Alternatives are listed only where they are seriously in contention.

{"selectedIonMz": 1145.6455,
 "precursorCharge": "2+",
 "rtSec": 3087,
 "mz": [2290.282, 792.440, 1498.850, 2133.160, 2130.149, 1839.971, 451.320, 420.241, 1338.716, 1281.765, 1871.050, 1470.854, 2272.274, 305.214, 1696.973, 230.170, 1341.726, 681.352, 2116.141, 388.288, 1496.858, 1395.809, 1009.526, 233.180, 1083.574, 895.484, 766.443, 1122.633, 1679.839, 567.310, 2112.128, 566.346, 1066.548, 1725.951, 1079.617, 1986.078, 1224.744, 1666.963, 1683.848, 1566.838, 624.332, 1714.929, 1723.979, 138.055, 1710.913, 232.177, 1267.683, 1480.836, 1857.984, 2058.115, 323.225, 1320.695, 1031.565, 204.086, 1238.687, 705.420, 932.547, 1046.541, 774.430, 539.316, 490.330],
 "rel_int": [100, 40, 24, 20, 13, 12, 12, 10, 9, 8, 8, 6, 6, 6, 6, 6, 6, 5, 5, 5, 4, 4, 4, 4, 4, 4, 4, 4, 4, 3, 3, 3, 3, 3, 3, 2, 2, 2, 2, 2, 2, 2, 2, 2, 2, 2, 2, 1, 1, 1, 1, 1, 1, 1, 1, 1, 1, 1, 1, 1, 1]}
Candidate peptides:
* [TMTpro]-DFGGITNGK[TMTpro]PEDK[TMTpro] (confidence 99%)
Mods: a TMTpro tag on the N-terminus, a TMTpro tag on K9 and a TMTpro tag on K13
Error: -1.0 ppm
Matched intensity: 68%
Source protein: Complex I assembly factor ACAD9, mitochondrial (Acad9, B1WC61)
Taxon: Rattus norvegicus
Neutral mass: 2289.276 Da
Order not shown by the fragments: P10-E11
Peak annotations: 451.320 = y_1, 566.346 = y_2, 792.440 = y_4, 1224.744 = y_5, 1281.765 = y_6, 1395.809 = y_7, 1496.858 = y_8, 1666.963 = y_10, 1723.979 = y_11, 1871.050 = y_12, 420.241 = b_1, 567.310 = b_2, 624.332 = b_3, 681.352 = b_4, 895.484 = b_6, 1009.526 = b_7, 1066.548 = b_8, 1498.850 = b_9, 1839.971 = b_12, 774.430 = y_4-H2O, 1480.836 = b_9-H2O, 539.316 = a_2, 1470.854 = a_9, 2290.282 = precursor, 705.420 = TNGK[TMTpro] internal, 305.214 = whole tag

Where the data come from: organism=Rattus norvegicus. Sample conditions: material: hippocampus; time: aged (70 weeks old at start); tmt mix: ethanol gavage and water gavage rats; fraction: 17. Digestion of the proteins employed trypsin. Instrument of acquisition: Q Exactive HF.